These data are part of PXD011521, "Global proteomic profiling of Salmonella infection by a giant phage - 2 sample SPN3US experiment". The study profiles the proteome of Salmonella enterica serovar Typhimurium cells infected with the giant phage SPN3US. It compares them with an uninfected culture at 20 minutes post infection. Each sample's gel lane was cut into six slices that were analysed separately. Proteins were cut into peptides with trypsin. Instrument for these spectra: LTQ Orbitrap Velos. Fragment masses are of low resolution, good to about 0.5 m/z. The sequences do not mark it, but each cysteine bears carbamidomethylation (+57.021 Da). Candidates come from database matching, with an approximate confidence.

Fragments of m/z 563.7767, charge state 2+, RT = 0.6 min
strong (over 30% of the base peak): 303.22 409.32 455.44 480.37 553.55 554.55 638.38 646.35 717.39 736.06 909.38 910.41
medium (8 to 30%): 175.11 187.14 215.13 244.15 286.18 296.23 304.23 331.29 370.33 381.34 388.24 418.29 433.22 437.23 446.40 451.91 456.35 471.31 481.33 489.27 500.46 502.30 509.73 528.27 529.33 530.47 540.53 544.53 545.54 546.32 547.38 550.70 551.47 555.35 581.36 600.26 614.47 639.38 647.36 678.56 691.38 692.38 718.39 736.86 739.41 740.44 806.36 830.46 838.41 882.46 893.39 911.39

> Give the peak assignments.
175.11	y1
286.18	y2-17
303.22	y2
370.33	y6(2+) or b3-18
388.24	b3
418.29	y3
451.91	y7(2+)
471.31	b4-18
489.27	b4
528.27	b5-18
529.33	b5-18 13C
546.32	b5
554.55	precursor-18(2+)
581.36	y4
638.38	y5
639.38	y5 13C
691.38	b6-18
692.38	b6-18 13C
739.41	y6
740.44	y6 13C
806.36	b7-18

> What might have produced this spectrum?
[Gln->pyro-Glu]-QLYTGYDKR (prob. 99%)

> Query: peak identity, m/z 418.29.
Peak m/z 418.29 -> y3: the last 3 residues (DKR), charge 1+.

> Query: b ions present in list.
b3, b4 and b5.